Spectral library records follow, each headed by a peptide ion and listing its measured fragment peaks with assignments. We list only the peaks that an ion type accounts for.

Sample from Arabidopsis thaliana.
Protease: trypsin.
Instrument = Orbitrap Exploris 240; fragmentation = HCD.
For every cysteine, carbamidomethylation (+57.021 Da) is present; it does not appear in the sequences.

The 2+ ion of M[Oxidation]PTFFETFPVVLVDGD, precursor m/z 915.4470
> 120.081 (100) (F immonium)
> 134.045 (9) (y1)
> 173.056 (10) (y2-H2O)
> 191.067 (12) (y2)
> 288.083 (8) (y3-H2O)
> 296.198 (23) (internal-PVV)
> 306.094 (18) (y3)
> 328.188 (7) (internal-LVD)
> 387.153 (10) (y4-H2O)
> 405.165 (10) (y4)
> 518.243 (8) (y5)
> 813.435 (7) (y8)
> 852.376 (17) (b7-H2O)
> 870.378 (22) (b7)
> 906.445 (12) (p-H2O^2)
> 999.423 (37) (b8-H2O)
> 1017.437 (63) (b8)
> 1213.569 (34) (b10)
> 1312.617 (12) (b11)
Certainty: probable, 95%
Other candidates: MP[Oxidation]TFFETFPVVLVDGD - outside chance, 5%

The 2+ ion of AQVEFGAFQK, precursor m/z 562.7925
> 120.081 (53) (F immonium)
> 129.103 (94) (y1-H2O)
> 130.086 (41) (y1-NH3)
> 147.113 (77) (y1)
> 172.110 (25) (a2)
> 183.077 (42) (b2-NH3)
> 200.104 (100) (b2)
> 258.144 (19) (y2-NH3)
> 275.172 (17) (y2)
> 550.301 (23) (y5)
> 697.367 (34) (y6)
> 826.414 (33) (y7)
Certainty: secure, 99%